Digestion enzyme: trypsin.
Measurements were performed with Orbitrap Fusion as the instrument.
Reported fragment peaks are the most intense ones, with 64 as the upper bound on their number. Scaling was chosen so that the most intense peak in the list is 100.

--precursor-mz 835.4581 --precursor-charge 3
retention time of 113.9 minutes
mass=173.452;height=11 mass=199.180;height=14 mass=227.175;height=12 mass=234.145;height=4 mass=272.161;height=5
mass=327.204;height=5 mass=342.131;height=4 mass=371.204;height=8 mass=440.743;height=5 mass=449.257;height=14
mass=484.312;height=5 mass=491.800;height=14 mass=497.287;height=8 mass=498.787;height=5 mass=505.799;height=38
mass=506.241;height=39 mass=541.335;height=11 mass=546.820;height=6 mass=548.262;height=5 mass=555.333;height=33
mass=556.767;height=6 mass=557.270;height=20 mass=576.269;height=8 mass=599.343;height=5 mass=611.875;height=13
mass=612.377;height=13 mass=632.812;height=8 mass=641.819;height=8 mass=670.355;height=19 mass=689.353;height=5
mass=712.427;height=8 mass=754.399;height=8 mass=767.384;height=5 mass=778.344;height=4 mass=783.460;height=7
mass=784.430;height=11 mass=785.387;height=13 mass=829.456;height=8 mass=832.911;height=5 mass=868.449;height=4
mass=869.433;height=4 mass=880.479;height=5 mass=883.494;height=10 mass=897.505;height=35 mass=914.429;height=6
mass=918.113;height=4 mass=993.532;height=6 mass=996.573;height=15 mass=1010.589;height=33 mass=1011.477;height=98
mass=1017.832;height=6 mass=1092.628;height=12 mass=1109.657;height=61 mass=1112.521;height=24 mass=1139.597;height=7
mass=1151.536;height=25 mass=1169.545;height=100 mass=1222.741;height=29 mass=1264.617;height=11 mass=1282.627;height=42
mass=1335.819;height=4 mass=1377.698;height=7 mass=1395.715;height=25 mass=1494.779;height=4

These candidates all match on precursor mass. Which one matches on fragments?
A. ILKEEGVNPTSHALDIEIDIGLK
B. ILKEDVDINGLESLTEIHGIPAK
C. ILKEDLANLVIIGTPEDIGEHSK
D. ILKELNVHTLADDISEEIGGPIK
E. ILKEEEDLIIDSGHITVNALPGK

ILKEDLANLVIIGTPEDIGEHSK, candidate C.

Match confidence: 99%
Explained peaks:
234.145 y2
371.204 y3
557.270 y5
670.355 y6
785.387 y7
914.429 y8
1011.477 y9
506.241 y9(2+)
1112.521 y10
556.767 y10(2+)
1169.545 y11
1282.627 y12
641.819 y12(2+)
1395.715 y13
1494.779 y14
1139.597 y21(2+)
227.175 b2
484.312 b4
599.343 b5
712.427 b6
783.460 b7
897.505 b8
449.257 b8(2+)
1010.589 b9
505.799 b9(2+)
1109.657 b10
555.333 b10(2+)
1222.741 b11
611.875 b11(2+)
1335.819 b12
1151.536 y11-H2O
576.269 y11-H2O(2+)
1264.617 y12-H2O
632.812 y12-H2O(2+)
1377.698 y13-H2O
689.353 y13-H2O(2+)
880.479 b8-NH3
440.743 b8-NH3(2+)
497.287 b9-NH3(2+)
1092.628 b10-NH3
546.820 b10-NH3(2+)
199.180 a2
829.456 parent-H2O(3+)
272.161 internal IGT
327.204 internal NLV
342.131 internal PED
612.377 b11(2+)+i